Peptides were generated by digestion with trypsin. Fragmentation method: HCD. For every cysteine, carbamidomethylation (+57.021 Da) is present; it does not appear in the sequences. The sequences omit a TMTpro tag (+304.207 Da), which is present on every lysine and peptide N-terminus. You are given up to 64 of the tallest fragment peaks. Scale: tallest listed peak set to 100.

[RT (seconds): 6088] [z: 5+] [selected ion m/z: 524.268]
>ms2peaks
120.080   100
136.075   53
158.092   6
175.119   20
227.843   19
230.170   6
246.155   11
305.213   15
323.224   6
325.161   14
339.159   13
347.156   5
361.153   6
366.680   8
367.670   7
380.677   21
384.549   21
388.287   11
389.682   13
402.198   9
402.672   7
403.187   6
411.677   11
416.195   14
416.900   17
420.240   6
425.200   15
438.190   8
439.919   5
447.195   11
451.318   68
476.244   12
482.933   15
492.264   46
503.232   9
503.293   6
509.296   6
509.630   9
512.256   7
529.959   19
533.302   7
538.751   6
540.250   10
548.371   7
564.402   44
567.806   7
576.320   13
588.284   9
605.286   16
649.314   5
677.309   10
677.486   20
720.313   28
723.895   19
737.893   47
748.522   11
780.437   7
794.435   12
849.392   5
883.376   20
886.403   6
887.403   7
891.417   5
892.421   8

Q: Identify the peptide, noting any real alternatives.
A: GRRPEHGGPPELFYDETEAR (99%)

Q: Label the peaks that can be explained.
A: [(120.080, "imm. F"), (136.075, "imm. Y"), (158.092, "y1-NH3+"), (175.119, "y1+"), (246.155, "y2+"), (305.213, "cleaved tag"), (384.549, "b8+++"), (416.900, "b9+++"), (476.244, "y4+"), (492.264, "b11+++"), (529.959, "b12+++"), (567.806, "b8-NH3++"), (576.320, "b8++"), (605.286, "y5+"), (720.313, "y6+"), (737.893, "b11++"), (794.435, "b12++"), (883.376, "y7+")]

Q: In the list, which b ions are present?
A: b8, b9, b11 and b12.